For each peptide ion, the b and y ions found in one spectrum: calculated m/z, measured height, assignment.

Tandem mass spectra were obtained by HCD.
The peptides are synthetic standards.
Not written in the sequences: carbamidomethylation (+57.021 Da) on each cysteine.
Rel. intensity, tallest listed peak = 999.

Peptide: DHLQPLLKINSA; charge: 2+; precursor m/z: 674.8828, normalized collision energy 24
177.087	43	y2
253.093	506	b2
291.130	66	y3
366.177	558	b3
404.214	22	y4
494.236	999	b4
529.821	151	b9^2
532.309	128	y5
586.843	130	b10^2
617.369	112	y11^2
630.359	133	b11^2
645.393	31	y6
704.373	90	b6
758.477	25	y7
817.457	249	b7
855.530	735	y8
945.552	86	b8
983.588	133	y9
1058.636	92	b9
1096.672	155	y10

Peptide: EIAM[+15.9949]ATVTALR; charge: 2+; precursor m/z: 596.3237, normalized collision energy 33
175.119	155	y1
243.134	157	b2
288.203	49	y2
314.171	91	b3
359.240	91	y3
439.742	46	y8^2
460.288	324	y4
461.206	26	b4
475.260	31	y9^2
531.802	6	y10^2
532.244	7	b5
559.356	350	y5
660.404	671	y6
731.441	999	y7
878.476	170	y8
949.514	257	y9

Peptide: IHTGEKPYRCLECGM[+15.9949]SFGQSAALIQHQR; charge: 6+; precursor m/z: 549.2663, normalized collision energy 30
175.119	174	y1
251.150	551	b2
303.178	235	y2
341.193	175	y5^2
352.198	66	b3
397.735	306	y6^2
433.254	541	y7^2
440.236	455	y3
468.772	358	y8^2
495.582	45	b12^3
512.288	999	y9^2
538.262	244	b5
549.607	700	y15^3
567.933	518	b14^3
568.295	981	y4
576.318	152	y10^2
604.828	765	y11^2
616.945	517	b15^3
645.955	430	b16^3
645.965	430	y17^3
666.357	110	b6
678.348	128	b11^2
681.379	519	y5
742.869	118	b12^2
794.463	225	y6
851.395	278	b14^2
865.500	206	y7
924.913	112	b15^2
936.537	65	y8
968.429	59	b16^2
968.444	59	y17^2
1023.569	101	y9

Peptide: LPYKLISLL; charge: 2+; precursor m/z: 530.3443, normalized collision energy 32
132.102	352	y1
211.144	111	b2
245.186	278	y2
332.218	59	y3
374.207	22	b3
408.255	164	b7^2
464.797	54	b8^2
473.802	999	y8^2
502.302	218	b4
615.386	289	b5
686.481	160	y6
728.471	139	b6
815.503	543	b7
849.544	326	y7
928.587	190	b8
946.597	278	y8

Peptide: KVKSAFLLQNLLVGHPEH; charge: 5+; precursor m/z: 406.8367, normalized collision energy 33
156.077	959	y1
191.590	18	y3^2
225.778	3	y6^3
228.171	47	b2
257.671	4	b5^2
260.119	281	y4^2
263.473	5	y7^3
285.119	102	y2
288.630	312	y5^2
301.168	7	y8^3
331.205	42	b6^2
338.164	611	y6^2
339.215	4	b9^3
356.266	32	b3
377.229	3	b10^3
382.172	999	y3
387.747	193	b7^2
394.706	278	y7^2
443.298	6	b4
444.289	88	b8^2
451.248	25	y8^2
508.319	41	b9^2
514.335	47	b5
519.231	40	y4
565.340	32	b10^2
576.253	310	y5
661.403	89	b6
675.321	149	y6
756.469	15	b14^2
774.487	204	b7
788.405	29	y7
887.571	47	b8
1015.630	8	b9

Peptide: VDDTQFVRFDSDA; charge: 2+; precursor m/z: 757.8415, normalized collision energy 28
205.082	225	y2
215.103	403	b2
292.114	175	y3
330.130	351	b3
407.141	46	y4
431.177	311	b4
481.241	28	b8^2
542.757	24	y9^2
554.209	90	y5
559.236	203	b5
593.280	28	y10^2
612.288	84	b10^2
655.804	49	b11^2
706.304	225	b6
708.307	13	y12^2
710.310	935	y6
713.318	116	b12^2
805.373	99	b7
809.379	544	y7
956.447	999	y8
961.474	246	b8
1084.506	417	y9
1108.542	112	b9
1185.553	183	y10
1223.569	214	b10
1300.580	227	y11
1310.601	93	b11
1415.607	188	y12
1425.628	23	b12

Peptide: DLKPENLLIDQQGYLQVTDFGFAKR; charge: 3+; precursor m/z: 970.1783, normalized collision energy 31
175.119	431	y1
229.118	202	b2
261.163	48	y4^2
303.214	110	y2
357.213	72	b3
363.208	111	y6^2
374.251	92	y3
471.246	132	y8^2
521.319	67	y4
578.341	291	y5
583.309	60	b5
584.809	110	y10^2
641.351	139	y11^2
697.352	57	b6
704.378	83	b12^2
722.883	49	y12^2
725.409	715	y6
732.888	177	b13^2
751.394	105	y13^2
810.436	280	b7
814.420	82	b14^2
840.436	240	y7
870.962	140	b15^2
879.452	92	y15^2
923.520	280	b8
936.966	103	y16^2
941.484	999	y8
993.508	83	y17^2
1036.604	132	b9
1040.552	620	y9
1168.611	572	y10
1276.661	373	y22^2
1279.689	116	b11
1281.695	355	y11
1444.758	93	y12
1501.780	189	y13
1629.838	84	y14